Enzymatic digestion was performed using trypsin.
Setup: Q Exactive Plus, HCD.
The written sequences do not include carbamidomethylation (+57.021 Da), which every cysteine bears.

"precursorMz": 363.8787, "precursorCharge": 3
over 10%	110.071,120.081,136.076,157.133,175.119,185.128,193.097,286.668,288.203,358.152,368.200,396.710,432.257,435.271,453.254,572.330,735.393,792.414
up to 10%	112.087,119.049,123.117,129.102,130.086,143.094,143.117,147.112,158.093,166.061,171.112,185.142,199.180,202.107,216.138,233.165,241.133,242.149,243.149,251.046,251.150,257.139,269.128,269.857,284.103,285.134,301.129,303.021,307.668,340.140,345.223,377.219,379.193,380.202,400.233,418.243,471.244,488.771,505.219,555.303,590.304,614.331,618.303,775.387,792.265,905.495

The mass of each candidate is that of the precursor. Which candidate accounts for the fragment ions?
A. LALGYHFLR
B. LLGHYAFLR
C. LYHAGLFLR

Option: A; peptide: LALGYHFLR.

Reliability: firm, 99%
Interpreted peaks: 175.12: y(1) | 288.20: y(2) | 435.27: y(3) | 572.33: y(4) | 286.67: y(4) 2+ | 735.39: y(5) | 368.20: y(5) 2+ | 792.41: y(6) | 396.71: y(6) 2+ | 905.50: y(7) | 453.25: y(7) 2+ | 488.77: y(8) 2+ | 185.13: b(2) | 158.09: y(1)-NH3 | 418.24: y(3)-NH3 | 555.30: y(4)-NH3 | 775.39: y(6)-NH3 | 157.13: a(2) | 143.12: internal LG-CO | 171.11: internal LG | 242.15: internal ALG | 257.14: internal HF-CO | 285.13: internal HF | 301.13: internal YH | 358.15: internal GYH | 505.22: internal GYHF | 110.07: imm H | 112.09: imm R-NH3 | 120.08: imm F | 136.08: imm Y